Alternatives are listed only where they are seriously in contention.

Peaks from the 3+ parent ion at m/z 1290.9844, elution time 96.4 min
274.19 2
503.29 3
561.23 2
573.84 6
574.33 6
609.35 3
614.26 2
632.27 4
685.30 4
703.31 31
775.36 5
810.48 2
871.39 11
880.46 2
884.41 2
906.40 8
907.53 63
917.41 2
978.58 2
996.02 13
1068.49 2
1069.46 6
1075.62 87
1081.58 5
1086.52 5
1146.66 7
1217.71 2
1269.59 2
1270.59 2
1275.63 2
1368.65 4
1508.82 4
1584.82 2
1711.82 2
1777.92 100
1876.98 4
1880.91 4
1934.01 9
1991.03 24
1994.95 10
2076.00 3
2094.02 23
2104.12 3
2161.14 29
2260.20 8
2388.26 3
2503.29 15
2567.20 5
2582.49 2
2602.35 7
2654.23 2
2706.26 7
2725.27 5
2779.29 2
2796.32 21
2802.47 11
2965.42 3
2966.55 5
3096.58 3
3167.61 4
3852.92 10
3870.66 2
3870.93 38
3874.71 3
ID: QYSDPIAMYSLVDQVGLGGVPGDGFSAAPAPPPIQTVR [confident]
Calculated monoisotopic mass: 3869.9298 Da
Precursor mass error: +0.4 ppm
Bond coverage: 24 of 37
Residues the ladder does not order: Q1-I6, S10-L11, P21-D23, G24-F25, P32-I34, Q35-T36, V37-R38
Fragment ions: y2 274.19, y4 503.29, int PGDGFS 561.23, y11++ 573.84, y11++ isotope 574.33, y12++ 609.35, b7 775.36, y7 810.48, y18-H2O++ 880.46, b8 906.40, y8 907.53, y9 978.58, y21++ 996.02, b9 1069.46, y10 1075.62, y11 1146.66, y12 1217.71, b11 1269.59, b11 isotope 1270.59, b12 1368.65, y15 1508.82, y18 1777.92, y19 1876.98, b17 1880.91, y20 1934.01, y21 1991.03, b19 1994.95, b20-H2O 2076.00, b20 2094.02, y22 2104.12, y23 2161.14, y24 2260.20, y25 2388.26, y26 2503.29, b25 2567.20, y27 2602.35, b26 2654.23, b27 2725.27, b28-NH3 2779.29, b28 2796.32, y29 2802.47, y31 3096.58, y32 3167.61, precursor 3870.93

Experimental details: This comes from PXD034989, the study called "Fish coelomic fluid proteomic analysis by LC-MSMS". The sample was digested using trypsin. Measured on timsTOF Pro.